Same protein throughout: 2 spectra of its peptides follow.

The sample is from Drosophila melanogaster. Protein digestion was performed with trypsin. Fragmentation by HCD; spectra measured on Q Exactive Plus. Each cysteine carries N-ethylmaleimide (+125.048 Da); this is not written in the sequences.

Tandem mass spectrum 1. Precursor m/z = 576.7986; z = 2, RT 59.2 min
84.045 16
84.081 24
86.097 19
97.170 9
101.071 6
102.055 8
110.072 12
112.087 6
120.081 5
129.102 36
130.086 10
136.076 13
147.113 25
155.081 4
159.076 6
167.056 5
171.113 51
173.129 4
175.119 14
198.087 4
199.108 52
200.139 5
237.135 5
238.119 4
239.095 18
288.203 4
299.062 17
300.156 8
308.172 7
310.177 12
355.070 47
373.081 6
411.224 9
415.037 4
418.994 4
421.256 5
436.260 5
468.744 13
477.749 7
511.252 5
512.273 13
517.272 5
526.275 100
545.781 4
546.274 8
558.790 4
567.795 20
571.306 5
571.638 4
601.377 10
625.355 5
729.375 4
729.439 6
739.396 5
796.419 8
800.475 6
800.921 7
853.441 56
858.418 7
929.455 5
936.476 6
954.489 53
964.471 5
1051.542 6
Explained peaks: y1 +K = 147.113 | y2 +Y = 310.177 | y3 +T = 411.224 | y4 +T = 512.273 | y5 +I = 625.355 | y6 +N = 739.396 | y7 +G = 796.419 | y8 +G = 853.441 | y9 +T = 954.489 | y9++ = 477.749 | y10 +P = 1051.542 | y10++ = 526.275 | b2 +TP = 199.108 | b3 +T = 300.156 | y1-H2O = 129.102 | y1-NH3 = 130.086 | y9-H2O = 936.476 | y9-H2O++ = 468.744 | y10-H2O++ = 517.272 | a2 = 171.113 | parent-H2O++ = 567.795 | int. TG = 159.076 | immonium K-NH3 = 84.081 | immonium L/I = 86.097 | immonium Y = 136.076
Leading candidate: TPTGGNITTYK, confident

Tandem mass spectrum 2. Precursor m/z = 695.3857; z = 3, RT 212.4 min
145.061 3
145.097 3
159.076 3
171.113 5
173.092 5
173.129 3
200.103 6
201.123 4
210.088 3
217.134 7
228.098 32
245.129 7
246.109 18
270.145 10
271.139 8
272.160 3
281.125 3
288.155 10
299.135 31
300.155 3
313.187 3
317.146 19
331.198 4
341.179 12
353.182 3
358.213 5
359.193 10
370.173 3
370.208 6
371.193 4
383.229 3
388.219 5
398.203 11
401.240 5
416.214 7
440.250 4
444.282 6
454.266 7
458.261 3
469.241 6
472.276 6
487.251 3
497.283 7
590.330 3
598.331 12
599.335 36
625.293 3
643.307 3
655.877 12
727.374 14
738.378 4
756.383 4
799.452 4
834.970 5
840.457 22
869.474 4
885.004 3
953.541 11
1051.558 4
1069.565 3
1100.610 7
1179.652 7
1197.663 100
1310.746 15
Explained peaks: y5 = 497.283 | y6 +T = 598.331 | y7 +E = 727.374 | y8 +L = 840.457 | y9 +L = 953.541 | y10 +F = 1100.610 | y11 +P = 1197.663 | y11++ = 599.335 | y12 +L = 1310.746 | y12++ = 655.877 | y15++ +SSI = 799.452 | y16++ +A = 834.970 | b2 +SG = 145.061 | b3 +T = 246.109 | b4 +A = 317.146 | b5 +V = 416.214 | b6 +A = 487.251 | y11-H2O = 1179.652 | y11-H2O++ = 590.330 | b3-H2O = 228.098 | b4-H2O = 299.135 | b5-H2O = 398.203 | b6-H2O = 469.241 | b8-H2O = 643.307 | b9-H2O = 756.383 | b10-H2O = 869.474 | a5 = 388.219 | int. TA-CO = 145.097 | int. GT = 159.076 | int. AV = 171.113 | int. TA = 173.092 | int. SI-CO = 173.129 | int. SI = 201.123 | int. PF-CO = 217.134 | int. PF = 245.129 | int. SSI-H2O = 270.145 | int. TAV = 272.160 | int. SSI = 288.155 | int. LPF = 358.213 | int. ASSI = 359.193 | int. SSIL = 401.240
Leading candidate: SGTAVASSILPFLLETGVGHK, confident

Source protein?
Proteasome-associated protein ECM29 homolog (CG8858, Q9V677).